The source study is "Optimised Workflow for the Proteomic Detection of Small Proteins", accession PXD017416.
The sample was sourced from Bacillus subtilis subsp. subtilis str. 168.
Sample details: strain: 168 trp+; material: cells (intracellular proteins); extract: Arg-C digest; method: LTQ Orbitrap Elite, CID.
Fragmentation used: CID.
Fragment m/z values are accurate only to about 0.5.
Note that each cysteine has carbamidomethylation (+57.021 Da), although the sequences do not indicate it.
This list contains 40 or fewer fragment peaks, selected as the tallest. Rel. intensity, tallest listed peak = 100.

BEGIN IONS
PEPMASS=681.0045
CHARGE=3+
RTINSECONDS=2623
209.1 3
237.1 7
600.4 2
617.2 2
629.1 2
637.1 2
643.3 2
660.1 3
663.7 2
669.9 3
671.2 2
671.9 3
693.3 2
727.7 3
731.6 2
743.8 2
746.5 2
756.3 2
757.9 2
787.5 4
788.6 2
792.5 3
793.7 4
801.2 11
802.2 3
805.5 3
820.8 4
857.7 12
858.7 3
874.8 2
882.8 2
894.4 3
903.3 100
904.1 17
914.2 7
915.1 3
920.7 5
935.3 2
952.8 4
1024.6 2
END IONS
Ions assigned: a2 209.1; b2 237.1; b6 693.3; y13^2 731.6; y7 787.5; y7+i 788.6; y16^2 903.3; b9 1024.6
Plausible peptides:
1) HVPVFISEDMVGHKLGEF (confidence 0.85)
PTMs: none
Monoisotopic mass: 2040.0139 Da
Precursor mass error: -10.9 ppm
Bond coverage: 5 of 17
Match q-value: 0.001
Protein: Small ribosomal subunit protein uS19 (rpsS, P21476)
Taxon: Bacillus subtilis
Order taken from the database: H1-V2, P3-F5, S7-D9, M10-V11, G12-F18